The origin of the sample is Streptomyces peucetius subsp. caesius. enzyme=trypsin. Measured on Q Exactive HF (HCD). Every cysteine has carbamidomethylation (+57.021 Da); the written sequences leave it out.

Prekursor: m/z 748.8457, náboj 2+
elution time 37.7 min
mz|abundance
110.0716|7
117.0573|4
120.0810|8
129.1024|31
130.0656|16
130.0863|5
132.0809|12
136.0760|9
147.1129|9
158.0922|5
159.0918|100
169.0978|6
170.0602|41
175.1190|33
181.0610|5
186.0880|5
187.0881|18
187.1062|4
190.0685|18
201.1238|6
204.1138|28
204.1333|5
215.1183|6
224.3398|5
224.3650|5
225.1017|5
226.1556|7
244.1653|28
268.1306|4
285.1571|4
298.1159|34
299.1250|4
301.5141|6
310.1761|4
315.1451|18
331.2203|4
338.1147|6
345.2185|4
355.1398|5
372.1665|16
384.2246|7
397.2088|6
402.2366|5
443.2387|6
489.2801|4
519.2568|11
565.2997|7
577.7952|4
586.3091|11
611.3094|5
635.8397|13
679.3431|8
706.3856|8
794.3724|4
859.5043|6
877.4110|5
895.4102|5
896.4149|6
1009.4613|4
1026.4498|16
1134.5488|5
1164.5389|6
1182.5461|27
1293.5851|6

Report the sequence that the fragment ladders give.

The precursor appears at m/z 748.8457 with charge 2+; its neutral mass is 1495.677 Da.

y series (read from the C-terminus; start 19.018, water plus a proton):
y1 147.1129: +128.0951 = K
y2 244.1653: +97.0524 = P
y3 345.2185: +101.0532 = T
y4 402.2366: +57.0181 = G
y5 565.2997: +163.0631 = Y
y6 679.3431: +114.0434 = N
y7 794.3724: +115.0293 = D
y8 895.4102: +101.0378 = T
y9 1026.4498: +131.0396 = M
y 1182.5461: +156.0963 = possibly R, or G + V
MH+ minus the last y ion: 314.14 = possibly Q + W

b series, read from the N-terminus, beginning at a proton (1.007):
b2 315.1451: +314.1378 = possibly Q + W
b3 372.1665: +57.0214 = G

Given the precursor mass, the b ion at 372.1665 and the y ion at 1026.4498 break bonds that are 99.08 apart: V

Result: <314.1378>GVMTDNYGTPK, incomplete where a mass is shown.

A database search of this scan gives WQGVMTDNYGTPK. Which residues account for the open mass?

The gap of 314.1378 is WQ, calculated 314.138.
Its calculated mass is 1495.677 Da, and the precursor gives 1495.677.

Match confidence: secure, 99%
Peak assignments: y1 (147.1129); y2 (244.1653); y3 (345.2185); y4 (402.2366); y5 (565.2997); y6 (679.3431); y7 (794.3724); y8 (895.4102); y9 (1026.4498); y11 (1182.5461); b2 (315.1451); b3 (372.1665); y1-H2O (129.1024); y1-NH3 (130.0863); y2-H2O (226.1556); y4-H2O (384.2246); y8-H2O (877.4110); y11-H2O (1164.5389); y12-NH3 (1293.5851); b2-NH3 (298.1159); b3-NH3 (355.1398); internal-QG-CO (158.0922); internal-QG (186.0880); internal-QGV (285.1571); Y immonium (136.0760); W immonium (159.0918)